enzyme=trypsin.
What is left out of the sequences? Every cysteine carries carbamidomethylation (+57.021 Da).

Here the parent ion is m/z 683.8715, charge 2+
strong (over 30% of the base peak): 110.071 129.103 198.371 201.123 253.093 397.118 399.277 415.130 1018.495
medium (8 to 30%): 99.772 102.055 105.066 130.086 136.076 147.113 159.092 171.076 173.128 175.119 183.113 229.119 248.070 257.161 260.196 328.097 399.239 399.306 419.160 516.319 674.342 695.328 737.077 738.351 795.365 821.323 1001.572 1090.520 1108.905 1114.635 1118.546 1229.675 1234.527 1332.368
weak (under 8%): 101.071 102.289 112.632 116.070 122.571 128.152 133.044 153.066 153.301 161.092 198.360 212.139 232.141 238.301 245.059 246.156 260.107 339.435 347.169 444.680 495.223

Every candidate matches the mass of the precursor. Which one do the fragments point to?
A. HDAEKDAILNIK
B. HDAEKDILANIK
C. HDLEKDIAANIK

C (HDLEKDIAANIK).

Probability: 0.99
What each peak is:
m/z 102.055: E immonium
m/z 110.071: H immonium
m/z 129.103: y1-H2O
m/z 130.086: y1-NH3
m/z 147.113: y1
m/z 253.093: b2
m/z 260.196: y2
m/z 495.223: b4
m/z 516.319: y5
m/z 738.351: b6
m/z 1001.572: y9
m/z 1090.520: b10-NH3
m/z 1114.635: y10
m/z 1229.675: y11